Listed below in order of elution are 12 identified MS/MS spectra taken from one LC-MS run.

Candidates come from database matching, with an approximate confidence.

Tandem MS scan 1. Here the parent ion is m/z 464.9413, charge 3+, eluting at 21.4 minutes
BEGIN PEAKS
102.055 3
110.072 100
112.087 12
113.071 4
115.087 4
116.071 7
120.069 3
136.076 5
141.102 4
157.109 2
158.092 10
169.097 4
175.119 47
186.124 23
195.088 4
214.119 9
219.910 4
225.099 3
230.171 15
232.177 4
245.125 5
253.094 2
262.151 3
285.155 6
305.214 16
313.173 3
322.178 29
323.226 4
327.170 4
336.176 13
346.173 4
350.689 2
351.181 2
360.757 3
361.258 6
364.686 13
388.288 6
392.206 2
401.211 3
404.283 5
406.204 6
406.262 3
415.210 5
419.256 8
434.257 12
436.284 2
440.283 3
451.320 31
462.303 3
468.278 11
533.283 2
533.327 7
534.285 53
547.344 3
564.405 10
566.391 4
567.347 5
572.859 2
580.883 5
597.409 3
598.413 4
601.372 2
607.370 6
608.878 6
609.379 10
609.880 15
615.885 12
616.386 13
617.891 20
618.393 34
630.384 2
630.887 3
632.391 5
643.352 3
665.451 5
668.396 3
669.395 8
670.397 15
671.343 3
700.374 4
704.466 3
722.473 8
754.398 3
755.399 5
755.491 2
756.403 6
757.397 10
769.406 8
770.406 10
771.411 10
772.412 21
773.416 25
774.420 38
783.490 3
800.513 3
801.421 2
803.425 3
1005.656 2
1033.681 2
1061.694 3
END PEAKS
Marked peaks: 451.320 (y1 +K[TMTpro]), 564.405 (y2 +L), 665.451 (y3 +T), 722.473 (y4 +G), 419.256 (b1 +[TMTpro]-N), 534.285 (b2 +D), 671.343 (b3 +H), 336.176 (b3(2+)), 364.686 (b4(2+) +G), 415.210 (b5(2+) +T), 704.466 (y4-H2O), 327.170 (b3-H2O(2+)), 406.204 (b5-H2O(2+)), 643.352 (a3), 110.072 (imm. H), 305.214 (intact tag)
Match: [TMTpro]-NDHGTLK[TMTpro]
ID confidence: 0.99
Could also be: none
Calculated mass: 1391.8018 Da
Error: +0.2 ppm
Matched intensity: 31%
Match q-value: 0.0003
Residues whose order the peaks leave open: none

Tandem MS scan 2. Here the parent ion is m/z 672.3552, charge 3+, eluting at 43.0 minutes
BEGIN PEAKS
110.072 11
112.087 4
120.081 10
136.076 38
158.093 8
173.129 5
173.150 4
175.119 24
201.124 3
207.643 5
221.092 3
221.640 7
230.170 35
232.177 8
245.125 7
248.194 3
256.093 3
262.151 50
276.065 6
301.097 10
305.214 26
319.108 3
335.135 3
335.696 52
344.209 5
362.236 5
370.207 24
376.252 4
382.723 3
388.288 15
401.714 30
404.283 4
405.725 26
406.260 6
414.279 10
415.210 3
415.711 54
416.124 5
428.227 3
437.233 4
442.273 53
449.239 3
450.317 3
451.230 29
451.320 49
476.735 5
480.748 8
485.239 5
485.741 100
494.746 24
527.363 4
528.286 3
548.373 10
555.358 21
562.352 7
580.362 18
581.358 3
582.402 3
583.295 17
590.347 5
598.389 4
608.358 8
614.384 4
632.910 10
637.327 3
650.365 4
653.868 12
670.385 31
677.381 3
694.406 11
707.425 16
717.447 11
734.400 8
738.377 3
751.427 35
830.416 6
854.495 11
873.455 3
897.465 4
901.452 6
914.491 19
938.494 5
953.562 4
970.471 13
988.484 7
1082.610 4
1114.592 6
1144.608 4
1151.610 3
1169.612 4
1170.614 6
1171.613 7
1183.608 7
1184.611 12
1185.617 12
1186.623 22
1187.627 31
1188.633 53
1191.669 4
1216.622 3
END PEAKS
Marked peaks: 451.320 (y1 +K[TMTpro]), 580.362 (y2 +E), 694.406 (y3 +N), 751.427 (y4 +G), 914.491 (y5 +Y), 442.273 (b1 +[TMTpro]-H), 221.640 (b1(2+)), 555.358 (b2 +I), 670.385 (b3 +D), 335.696 (b3(2+)), 830.416 (b4 +C[Carbamidomethyl]), 415.711 (b4(2+)), 901.452 (b5 +A), 451.230 (b5(2+)), 988.484 (b6 +S), 494.746 (b6(2+)), 562.352 (y2-H2O), 677.381 (y3-NH3), 734.400 (y4-NH3), 897.465 (y5-NH3), 449.239 (y5-NH3(2+)), 970.471 (b6-H2O), 485.741 (b6-H2O(2+)), 414.279 (a1), 527.363 (a2), 873.455 (a5), 173.129 (internal-SI-CO), 201.124 (internal-SI), 221.092 (internal-YG), 276.065 (internal-DC[Carbamidomethyl]), 301.097 (internal-C[Carbamidomethyl]AS-H2O), 319.108 (internal-C[Carbamidomethyl]AS), 335.135 (internal-YGN), 110.072 (imm. H), 136.076 (imm. Y), 305.214 (intact tag)
Match: [TMTpro]-HIDC[Carbamidomethyl]ASIYGNEK[TMTpro]
ID confidence: 0.99
Could also be: none
Calculated mass: 2014.0439 Da
Error: -0.1 ppm
Matched intensity: 52%
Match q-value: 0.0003
Residues whose order the peaks leave open: none

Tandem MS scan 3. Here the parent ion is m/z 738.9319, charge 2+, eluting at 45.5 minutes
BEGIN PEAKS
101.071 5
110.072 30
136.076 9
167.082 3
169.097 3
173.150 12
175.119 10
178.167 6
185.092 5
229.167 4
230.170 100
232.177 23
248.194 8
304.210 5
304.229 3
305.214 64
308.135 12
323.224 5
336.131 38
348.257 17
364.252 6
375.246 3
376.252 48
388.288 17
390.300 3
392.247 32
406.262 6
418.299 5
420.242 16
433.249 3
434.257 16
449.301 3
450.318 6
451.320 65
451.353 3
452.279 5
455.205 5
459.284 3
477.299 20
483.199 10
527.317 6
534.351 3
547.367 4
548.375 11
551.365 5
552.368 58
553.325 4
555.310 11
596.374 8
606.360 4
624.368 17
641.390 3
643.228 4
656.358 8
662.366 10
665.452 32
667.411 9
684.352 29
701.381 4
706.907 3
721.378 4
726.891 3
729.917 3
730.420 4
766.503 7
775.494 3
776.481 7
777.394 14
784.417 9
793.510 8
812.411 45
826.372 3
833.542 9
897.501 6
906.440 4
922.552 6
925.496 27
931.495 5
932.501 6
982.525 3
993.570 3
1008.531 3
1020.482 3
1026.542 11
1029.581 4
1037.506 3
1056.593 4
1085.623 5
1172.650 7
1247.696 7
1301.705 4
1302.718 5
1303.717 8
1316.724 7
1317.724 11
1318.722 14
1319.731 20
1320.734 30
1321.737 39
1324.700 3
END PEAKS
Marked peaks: 451.320 (y1 +K[TMTpro]), 552.368 (y2 +T), 665.452 (y3 +L), 793.510 (y4 +Q), 922.552 (y5 +E), 1085.623 (y6 +Y), 392.247 (b1 +[TMTpro]-S), 555.310 (b2 +Y), 684.352 (b3 +E), 812.411 (b4 +Q), 925.496 (b5 +L), 1026.542 (b6 +T), 775.494 (y4-H2O), 776.481 (y4-NH3), 1008.531 (b6-H2O), 364.252 (a1), 527.317 (a2), 656.358 (a3), 784.417 (a4), 897.501 (a5), 730.420 (precursor-NH3(2+)), 101.071 (imm. Q), 136.076 (imm. Y), 305.214 (intact tag)
Match: [TMTpro]-SYEQLTK[TMTpro]
ID confidence: 0.99
Could also be: none
Calculated mass: 1475.8481 Da
Error: +0.8 ppm
Matched intensity: 37%
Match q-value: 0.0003
Residues whose order the peaks leave open: none

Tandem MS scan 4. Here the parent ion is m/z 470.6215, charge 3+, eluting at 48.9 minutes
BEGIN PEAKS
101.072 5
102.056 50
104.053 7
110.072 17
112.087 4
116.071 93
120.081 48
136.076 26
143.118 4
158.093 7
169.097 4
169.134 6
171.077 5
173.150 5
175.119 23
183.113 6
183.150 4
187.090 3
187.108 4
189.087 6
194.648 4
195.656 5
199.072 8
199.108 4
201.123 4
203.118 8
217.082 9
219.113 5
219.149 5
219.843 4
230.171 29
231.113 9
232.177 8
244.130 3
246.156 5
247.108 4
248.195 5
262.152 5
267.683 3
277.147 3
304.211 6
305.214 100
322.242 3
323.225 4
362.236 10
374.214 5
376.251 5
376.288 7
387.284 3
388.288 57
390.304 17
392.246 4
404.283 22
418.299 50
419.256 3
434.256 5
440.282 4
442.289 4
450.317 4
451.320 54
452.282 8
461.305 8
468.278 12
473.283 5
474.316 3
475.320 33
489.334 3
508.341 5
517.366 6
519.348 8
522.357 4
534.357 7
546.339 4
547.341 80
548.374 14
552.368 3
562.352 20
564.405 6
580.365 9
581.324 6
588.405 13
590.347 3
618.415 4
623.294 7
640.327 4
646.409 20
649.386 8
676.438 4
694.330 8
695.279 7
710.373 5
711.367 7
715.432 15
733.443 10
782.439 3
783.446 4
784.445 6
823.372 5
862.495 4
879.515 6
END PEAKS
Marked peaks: 116.071 (y1 +P), 548.374 (y2 +K[TMTpro]), 418.299 (b1 +[TMTpro]-I), 547.341 (b2 +E), 646.409 (b3 +V), 733.443 (b4 +S), 374.214 (y4-NH3(2+)), 715.432 (b4-H2O), 390.304 (a1), 519.348 (a2), 618.415 (a3), 649.386 (internal-SEK[TMTpro]), 102.056 (imm. E), 305.214 (intact tag)
Match: [TMTpro]-IEVSEK[TMTpro]P
ID confidence: 0.98
Could also be: none
Calculated mass: 1408.8423 Da
Error: +0.3 ppm
Matched intensity: 39%
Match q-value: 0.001
Residues whose order the peaks leave open: none

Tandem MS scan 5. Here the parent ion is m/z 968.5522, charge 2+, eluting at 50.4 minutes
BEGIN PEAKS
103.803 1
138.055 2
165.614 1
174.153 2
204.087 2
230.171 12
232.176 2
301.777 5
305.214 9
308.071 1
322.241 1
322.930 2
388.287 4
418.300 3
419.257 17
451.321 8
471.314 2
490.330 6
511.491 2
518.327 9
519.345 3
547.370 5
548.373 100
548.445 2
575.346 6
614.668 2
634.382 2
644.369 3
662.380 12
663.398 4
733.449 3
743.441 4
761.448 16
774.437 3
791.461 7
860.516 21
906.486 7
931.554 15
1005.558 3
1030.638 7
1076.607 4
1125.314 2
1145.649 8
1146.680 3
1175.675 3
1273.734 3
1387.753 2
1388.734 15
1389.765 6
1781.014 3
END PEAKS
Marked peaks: 451.321 (y1 +K[TMTpro]), 548.373 (y2 +P), 663.398 (y3 +D), 791.461 (y4 +Q), 906.486 (y5 +D), 1005.558 (y6 +V), 419.257 (b1 +[TMTpro]-N), 518.327 (b2 +V), 575.346 (b3 +G), 662.380 (b4 +S), 761.448 (b5 +V), 860.516 (b6 +V), 931.554 (b7 +A), 1145.649 (b9 +VD), 1388.734 (b11 +QD), 774.437 (y4-NH3), 644.369 (b4-H2O), 743.441 (b5-H2O), 490.330 (a2), 634.382 (a4), 733.449 (a5), 305.214 (intact tag)
Match: [TMTpro]-NVGSVVAVDQDPK[TMTpro]
ID confidence: 0.99
Could also be: none
Calculated mass: 1935.0922 Da
Error: -1.2 ppm
Matched intensity: 77%
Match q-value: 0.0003
Residues whose order the peaks leave open: none

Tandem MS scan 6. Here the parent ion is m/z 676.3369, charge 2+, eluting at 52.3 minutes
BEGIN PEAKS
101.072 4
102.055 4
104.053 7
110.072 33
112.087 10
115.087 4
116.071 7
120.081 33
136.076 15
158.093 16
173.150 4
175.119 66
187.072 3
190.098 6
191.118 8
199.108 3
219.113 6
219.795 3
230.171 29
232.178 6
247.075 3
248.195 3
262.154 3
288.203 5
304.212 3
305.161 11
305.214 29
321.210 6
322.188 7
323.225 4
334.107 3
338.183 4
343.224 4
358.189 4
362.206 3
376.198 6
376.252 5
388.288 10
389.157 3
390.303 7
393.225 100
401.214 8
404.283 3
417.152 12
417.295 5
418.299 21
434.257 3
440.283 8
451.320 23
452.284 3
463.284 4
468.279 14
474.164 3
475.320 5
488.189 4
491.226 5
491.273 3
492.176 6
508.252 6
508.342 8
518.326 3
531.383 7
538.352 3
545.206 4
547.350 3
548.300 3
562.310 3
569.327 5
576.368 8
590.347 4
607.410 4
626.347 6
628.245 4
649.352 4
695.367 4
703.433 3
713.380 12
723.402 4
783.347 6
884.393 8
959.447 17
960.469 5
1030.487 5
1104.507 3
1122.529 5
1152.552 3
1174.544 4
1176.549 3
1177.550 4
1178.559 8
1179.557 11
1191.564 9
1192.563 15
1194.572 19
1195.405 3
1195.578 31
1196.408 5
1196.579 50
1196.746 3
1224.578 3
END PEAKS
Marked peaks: 175.119 (y1 +R), 322.188 (y2 +F), 393.225 (y3 +A), 508.252 (y4 +D), 783.347 (y7 +GSM), 884.393 (y8 +T), 468.279 (b1 +[TMTpro]-Y), 569.327 (b2 +T), 626.347 (b3 +G), 713.380 (b4 +S), 959.447 (b6 +MD), 1030.487 (b7 +A), 1177.550 (b8 +F), 158.093 (y1-NH3), 305.161 (y2-NH3), 376.198 (y3-NH3), 491.226 (y4-NH3), 695.367 (b4-H2O), 440.283 (a1), 334.107 (internal-SMD), 104.053 (imm. M), 112.087 (imm. R-NH3), 120.081 (imm. F), 136.076 (imm. Y), 305.214 (intact tag)
Match: [TMTpro]-YTGSMDAFR
ID confidence: 0.99
Could also be: none
Calculated mass: 1350.6563 Da
Error: +2.2 ppm
Matched intensity: 43%
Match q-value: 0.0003
Residues whose order the peaks leave open: none

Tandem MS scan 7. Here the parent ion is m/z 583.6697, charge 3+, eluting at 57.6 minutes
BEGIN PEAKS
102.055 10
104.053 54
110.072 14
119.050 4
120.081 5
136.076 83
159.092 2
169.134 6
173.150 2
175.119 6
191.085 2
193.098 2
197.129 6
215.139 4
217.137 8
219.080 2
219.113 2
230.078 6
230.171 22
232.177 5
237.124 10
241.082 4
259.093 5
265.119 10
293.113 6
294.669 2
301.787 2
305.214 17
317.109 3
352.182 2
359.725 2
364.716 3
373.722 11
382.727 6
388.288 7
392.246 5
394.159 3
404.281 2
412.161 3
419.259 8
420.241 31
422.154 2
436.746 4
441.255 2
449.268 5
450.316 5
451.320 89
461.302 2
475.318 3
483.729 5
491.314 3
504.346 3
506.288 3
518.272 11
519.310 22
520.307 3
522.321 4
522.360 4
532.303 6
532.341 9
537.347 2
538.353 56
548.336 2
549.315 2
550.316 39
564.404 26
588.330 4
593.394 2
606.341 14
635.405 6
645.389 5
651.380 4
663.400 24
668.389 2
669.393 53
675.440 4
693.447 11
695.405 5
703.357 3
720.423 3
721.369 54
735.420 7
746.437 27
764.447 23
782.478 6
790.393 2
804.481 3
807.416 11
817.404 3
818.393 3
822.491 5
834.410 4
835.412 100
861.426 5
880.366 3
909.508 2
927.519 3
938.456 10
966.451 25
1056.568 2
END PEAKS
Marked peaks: 451.320 (y1 +K[TMTpro]), 564.404 (y2 +L), 693.447 (y3 +E), 822.491 (y4 +E), 392.246 (b1 +[TMTpro]-S), 449.268 (b2 +G), 550.316 (b3 +T), 663.400 (b4 +I), 764.447 (b5 +T), 927.519 (b6 +Y), 675.440 (y3-H2O), 804.481 (y4-H2O), 532.303 (b3-H2O), 645.389 (b4-H2O), 746.437 (b5-H2O), 909.508 (b6-H2O), 522.321 (a3), 635.405 (a4), 394.159 (internal-TYE), 422.154 (internal-YEE), 102.055 (imm. E), 136.076 (imm. Y), 305.214 (intact tag)
Match: [TMTpro]-SGTITYEELK[TMTpro]
ID confidence: 0.99
Could also be: none
Calculated mass: 1747.9853 Da
Error: +1.1 ppm
Matched intensity: 35%
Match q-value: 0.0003
Residues whose order the peaks leave open: none

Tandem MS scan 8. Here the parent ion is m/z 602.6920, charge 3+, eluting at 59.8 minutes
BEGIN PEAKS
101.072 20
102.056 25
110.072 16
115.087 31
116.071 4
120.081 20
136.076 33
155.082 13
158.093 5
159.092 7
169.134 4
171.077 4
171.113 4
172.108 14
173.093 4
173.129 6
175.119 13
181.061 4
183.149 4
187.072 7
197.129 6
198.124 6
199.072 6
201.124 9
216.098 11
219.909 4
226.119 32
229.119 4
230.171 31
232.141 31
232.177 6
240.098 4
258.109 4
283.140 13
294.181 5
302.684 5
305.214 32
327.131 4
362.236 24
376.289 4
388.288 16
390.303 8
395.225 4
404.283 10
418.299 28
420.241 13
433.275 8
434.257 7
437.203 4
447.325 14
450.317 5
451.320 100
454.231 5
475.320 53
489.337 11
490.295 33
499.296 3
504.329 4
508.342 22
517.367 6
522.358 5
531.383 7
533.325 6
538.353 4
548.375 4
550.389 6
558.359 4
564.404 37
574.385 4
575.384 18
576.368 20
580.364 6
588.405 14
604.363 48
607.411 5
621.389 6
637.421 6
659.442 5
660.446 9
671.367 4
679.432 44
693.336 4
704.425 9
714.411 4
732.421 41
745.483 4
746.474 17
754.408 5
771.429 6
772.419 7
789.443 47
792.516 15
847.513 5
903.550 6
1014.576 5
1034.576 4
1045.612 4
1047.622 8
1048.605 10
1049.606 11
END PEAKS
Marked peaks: 451.320 (y1 +K[TMTpro]), 564.404 (y2 +L), 679.432 (y3 +D), 792.516 (y4 +I), 362.236 (b1 +[TMTpro]-G), 475.320 (b2 +I), 604.363 (b3 +E), 732.421 (b4 +Q), 789.443 (b5 +G), 903.550 (y5-NH3), 714.411 (b4-H2O), 771.429 (b5-H2O), 772.419 (b5-NH3), 447.325 (a2), 576.368 (a3), 704.425 (a4), 283.140 (internal-QGP), 454.231 (internal-PQID), 101.072 (imm. Q), 102.056 (imm. E), 305.214 (intact tag)
Match: [TMTpro]-GIEQGPQIDLK[TMTpro]
ID confidence: 0.99
Could also be: none
Calculated mass: 1805.0544 Da
Error: -0.1 ppm
Matched intensity: 44%
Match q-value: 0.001
Residues whose order the peaks leave open: P6-Q7

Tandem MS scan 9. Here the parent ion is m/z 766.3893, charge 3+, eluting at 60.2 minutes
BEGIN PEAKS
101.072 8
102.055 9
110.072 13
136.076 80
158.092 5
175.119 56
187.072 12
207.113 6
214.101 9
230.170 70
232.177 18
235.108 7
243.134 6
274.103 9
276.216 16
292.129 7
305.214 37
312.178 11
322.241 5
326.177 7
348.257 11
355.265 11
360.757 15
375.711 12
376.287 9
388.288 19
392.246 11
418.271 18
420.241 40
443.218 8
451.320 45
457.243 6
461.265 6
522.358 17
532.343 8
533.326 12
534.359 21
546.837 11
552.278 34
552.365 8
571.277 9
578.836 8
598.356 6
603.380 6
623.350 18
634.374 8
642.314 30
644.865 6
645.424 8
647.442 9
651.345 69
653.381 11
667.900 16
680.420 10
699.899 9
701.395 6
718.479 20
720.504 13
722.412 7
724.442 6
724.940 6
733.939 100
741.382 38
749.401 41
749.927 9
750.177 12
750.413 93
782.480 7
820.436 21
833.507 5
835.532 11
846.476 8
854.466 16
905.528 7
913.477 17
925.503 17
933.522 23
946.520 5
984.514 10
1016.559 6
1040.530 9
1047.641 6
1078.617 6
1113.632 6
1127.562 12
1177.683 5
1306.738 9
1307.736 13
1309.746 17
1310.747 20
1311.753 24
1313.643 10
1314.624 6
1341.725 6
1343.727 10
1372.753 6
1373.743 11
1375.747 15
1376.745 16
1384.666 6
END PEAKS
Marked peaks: 175.119 (y1 +R), 312.178 (y2 +H), 443.218 (y3 +M), 571.277 (y4 +Q), 642.314 (y5 +A), 741.382 (y6 +V), 854.466 (y7 +I), 925.503 (y8 +A), 1040.530 (y9 +D), 1127.562 (y10 +S), 1384.666 (y13 +AGE), 392.246 (b1 +[TMTpro]-S), 552.278 (b2 +C[Carbamidomethyl]), 651.345 (b3 +V), 750.413 (b4 +V), 913.477 (b5 +Y), 984.514 (b6 +A), 158.092 (y1-NH3), 623.350 (a3), 274.103 (internal-GES), 292.129 (internal-YAG), 101.072 (imm. Q), 102.055 (imm. E), 110.072 (imm. H), 136.076 (imm. Y), 305.214 (intact tag)
Match: [TMTpro]-SC[Carbamidomethyl]VVYAGESDAIVAQMHR
ID confidence: 0.90
Could also be: none
Calculated mass: 2296.1265 Da
Error: +8.5 ppm
Matched intensity: 38%
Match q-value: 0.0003
Residues whose order the peaks leave open: G7-E8
Likely interfering peptide: [TMTpro]-K[TMTpro]GM[Oxidation]SQLELEDQVQDDLK[TMTpro]R, 4+, precursor 765.93. Ions: 720.504 (y3), 835.532 (y4), 1078.617 (y6), 1177.683 (y7)

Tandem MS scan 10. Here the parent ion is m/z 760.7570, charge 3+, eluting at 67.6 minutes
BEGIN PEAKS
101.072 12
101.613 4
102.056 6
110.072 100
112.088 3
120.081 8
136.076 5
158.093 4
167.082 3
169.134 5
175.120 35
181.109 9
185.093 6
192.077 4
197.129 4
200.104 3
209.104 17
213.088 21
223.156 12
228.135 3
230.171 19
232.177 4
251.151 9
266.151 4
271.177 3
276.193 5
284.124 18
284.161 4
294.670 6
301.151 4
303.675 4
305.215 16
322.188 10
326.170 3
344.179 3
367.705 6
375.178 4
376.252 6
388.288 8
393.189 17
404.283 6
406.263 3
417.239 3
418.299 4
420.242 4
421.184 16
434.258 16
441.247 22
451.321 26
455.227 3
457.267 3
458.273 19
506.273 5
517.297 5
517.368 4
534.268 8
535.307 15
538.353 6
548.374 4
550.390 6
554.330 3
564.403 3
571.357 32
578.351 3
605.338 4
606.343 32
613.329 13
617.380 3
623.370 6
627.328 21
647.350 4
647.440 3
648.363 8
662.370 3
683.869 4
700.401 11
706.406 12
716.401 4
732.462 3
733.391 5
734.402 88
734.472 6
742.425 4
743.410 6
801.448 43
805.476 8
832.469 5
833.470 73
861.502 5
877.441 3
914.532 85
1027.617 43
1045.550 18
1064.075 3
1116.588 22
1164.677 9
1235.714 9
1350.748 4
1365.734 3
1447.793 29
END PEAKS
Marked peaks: 175.120 (y1 +R), 458.273 (y4 +PSV), 571.357 (y5 +L), 700.401 (y6 +E), 801.448 (y7 +T), 914.532 (y8 +I), 1027.617 (y9 +I), 1164.677 (y10 +H), 1235.714 (y11 +A), 1350.748 (y12 +D), 1447.793 (y13 +P), 434.258 (b1 +[TMTpro]-E), 535.307 (b2 +T), 606.343 (b3 +A), 734.402 (b4 +Q), 833.470 (b5 +V), 1045.550 (b7 +PD), 1116.588 (b8 +A), 627.328 (b9(2+) +H), 683.869 (b10(2+) +I), 158.093 (y1-NH3), 441.247 (y4-NH3), 554.330 (y5-NH3), 517.297 (b2-H2O), 406.263 (a1), 578.351 (a3), 706.406 (a4), 805.476 (a5), 167.082 (internal-PS-H2O), 169.134 (internal-VP-CO), 181.109 (internal-AH-CO), 185.093 (internal-PS), 197.129 (internal-VP), 200.104 (internal-AQ), 209.104 (internal-AH), 213.088 (internal-PD), 223.156 (internal-HI-CO), 228.135 (internal-QV), 251.151 (internal-HI), 266.151 (internal-PSV-H2O), 284.124 (internal-PDA), 284.161 (internal-PSV), 301.151 (internal-TAQ), 322.188 (internal-AHI), 421.184 (internal-PDAH), 457.267 (internal-IITE), 534.268 (internal-PDAHI), 647.350 (internal-PDAHII), 101.072 (imm. Q), 102.056 (imm. E), 110.072 (imm. H), 112.088 (imm. R-NH3), 305.215 (intact tag)
Match: [TMTpro]-ETAQVPDAHIITELPSVR
ID confidence: 0.99
Could also be: none
Calculated mass: 2279.2446 Da
Error: +2.0 ppm
Matched intensity: 78%
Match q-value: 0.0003
Residues whose order the peaks leave open: P15-V17

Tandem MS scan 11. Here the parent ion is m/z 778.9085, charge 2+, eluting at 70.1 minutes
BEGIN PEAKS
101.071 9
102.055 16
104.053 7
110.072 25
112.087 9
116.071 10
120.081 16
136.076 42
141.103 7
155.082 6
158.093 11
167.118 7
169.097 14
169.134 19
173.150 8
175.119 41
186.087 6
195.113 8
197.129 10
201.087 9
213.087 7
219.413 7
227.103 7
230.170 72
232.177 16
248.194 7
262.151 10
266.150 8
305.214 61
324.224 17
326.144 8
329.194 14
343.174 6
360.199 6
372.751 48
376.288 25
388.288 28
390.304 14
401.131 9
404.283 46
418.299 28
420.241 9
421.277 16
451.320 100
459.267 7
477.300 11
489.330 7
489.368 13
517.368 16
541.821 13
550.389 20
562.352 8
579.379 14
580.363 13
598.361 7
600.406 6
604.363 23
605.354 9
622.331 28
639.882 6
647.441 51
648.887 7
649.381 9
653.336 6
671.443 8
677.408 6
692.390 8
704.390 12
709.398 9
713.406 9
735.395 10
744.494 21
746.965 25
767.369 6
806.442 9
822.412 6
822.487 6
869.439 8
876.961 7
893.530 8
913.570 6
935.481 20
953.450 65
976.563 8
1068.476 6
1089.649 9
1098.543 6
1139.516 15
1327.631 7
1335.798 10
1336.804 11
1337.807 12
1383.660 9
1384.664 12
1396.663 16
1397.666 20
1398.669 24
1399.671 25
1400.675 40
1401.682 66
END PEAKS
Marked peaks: 175.119 (y1 +R), 360.199 (y3 +GQ), 459.267 (y4 +V), 622.331 (y5 +Y), 822.412 (y7 +AE), 953.450 (y8 +M), 1068.476 (y9 +D), 1139.516 (y10 +A), 418.299 (b1 +[TMTpro]-L), 489.330 (b2 +A), 604.363 (b3 +D), 806.442 (b5 +MA), 935.481 (b6 +E), 1098.543 (b7 +Y), 158.093 (y1-NH3), 343.174 (y3-NH3), 390.304 (a1), 101.071 (imm. Q), 102.055 (imm. E), 104.053 (imm. M), 112.087 (imm. R-NH3), 136.076 (imm. Y), 305.214 (intact tag)
Match: [TMTpro]-LADMAEYVGQR
ID confidence: 0.99
Could also be: none
Calculated mass: 1555.7989 Da
Error: +2.3 ppm
Matched intensity: 26%
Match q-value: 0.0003
Taxon: Arabidopsis thaliana
Residues whose order the peaks leave open: G9-Q10

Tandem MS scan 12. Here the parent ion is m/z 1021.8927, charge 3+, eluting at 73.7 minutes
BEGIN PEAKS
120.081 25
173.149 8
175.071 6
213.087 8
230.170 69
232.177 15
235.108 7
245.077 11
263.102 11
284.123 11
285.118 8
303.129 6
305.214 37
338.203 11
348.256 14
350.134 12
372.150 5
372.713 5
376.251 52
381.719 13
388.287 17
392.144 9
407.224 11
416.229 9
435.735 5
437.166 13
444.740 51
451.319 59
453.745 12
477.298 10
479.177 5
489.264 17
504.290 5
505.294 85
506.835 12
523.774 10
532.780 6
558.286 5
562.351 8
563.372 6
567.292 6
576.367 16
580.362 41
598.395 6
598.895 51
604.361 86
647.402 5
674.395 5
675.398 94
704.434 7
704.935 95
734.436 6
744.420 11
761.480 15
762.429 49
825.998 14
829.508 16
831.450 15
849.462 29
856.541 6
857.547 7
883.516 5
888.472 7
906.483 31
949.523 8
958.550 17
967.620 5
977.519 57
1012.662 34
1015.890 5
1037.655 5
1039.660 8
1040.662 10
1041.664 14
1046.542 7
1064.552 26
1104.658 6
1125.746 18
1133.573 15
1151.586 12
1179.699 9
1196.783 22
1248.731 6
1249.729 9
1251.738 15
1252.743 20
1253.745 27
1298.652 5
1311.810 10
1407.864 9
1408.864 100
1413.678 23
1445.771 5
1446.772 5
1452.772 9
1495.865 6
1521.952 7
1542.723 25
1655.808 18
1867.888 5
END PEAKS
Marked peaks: 451.319 (y1 +K[TMTpro]), 580.362 (y2 +E), 1012.662 (y3 +K[TMTpro]), 506.835 (y3(2+)), 1125.746 (y4 +L), 563.372 (y4(2+)), 1196.783 (y5 +A), 598.895 (y5(2+)), 1311.810 (y6 +D), 1408.864 (y7 +P), 704.935 (y7(2+)), 1521.952 (y8 +L), 761.480 (y8(2+)), 825.998 (y9(2+) +E), 883.516 (y10(2+) +D), 376.251 (b1 +[TMTpro]-A), 505.294 (b2 +E), 604.361 (b3 +V), 675.398 (b4 +A), 762.429 (b5 +S), 849.462 (b6 +S), 906.483 (b7 +G), 977.519 (b8 +A), 1064.552 (b9 +S), 1151.586 (b10 +S), 1298.652 (b11 +F), 1413.678 (b12 +D), 1542.723 (b13 +E), 1655.808 (b14 +L), 1867.888 (b16 +PD), 562.351 (y2-H2O), 647.402 (y6-H2O(2+)), 744.420 (b5-H2O), 831.450 (b6-H2O), 888.472 (b7-H2O), 1046.542 (b9-H2O), 1133.573 (b10-H2O), 348.256 (a1), 477.298 (a2), 576.367 (a3), 734.436 (a5), 949.523 (a8), 1015.890 (precursor-H2O(3+)), 175.071 (internal-SS), 213.087 (internal-PD), 235.108 (internal-SF), 245.077 (internal-DE), 263.102 (internal-FD), 284.123 (internal-PDA), 303.129 (internal-ASSG), 350.134 (internal-SFD), 392.144 (internal-FDE), 437.166 (internal-SSFD), 479.177 (internal-SFDE), 829.508 (internal-PDALK[TMTpro]), 958.550 (internal-PDALK[TMTpro]E), 120.081 (imm. F), 305.214 (intact tag)
Match: [TMTpro]-AEVASSGASSFDELPDALK[TMTpro]EK[TMTpro]
ID confidence: 0.99
Could also be: none
Calculated mass: 3062.6593 Da
Error: -1.0 ppm
Matched intensity: 74%
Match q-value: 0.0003
Residues whose order the peaks leave open: none

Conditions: The sample was taken from Arabidopsis thaliana. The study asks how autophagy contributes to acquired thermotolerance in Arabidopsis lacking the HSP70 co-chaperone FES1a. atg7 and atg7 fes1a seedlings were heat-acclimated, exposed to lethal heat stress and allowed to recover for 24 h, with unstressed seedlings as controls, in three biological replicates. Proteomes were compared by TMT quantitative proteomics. Experimental condition: material: seedlings; medium: MS solid medium. Proteins were proteolysed with trypsin. Fragmentation by HCD; spectra measured on Q Exactive HF.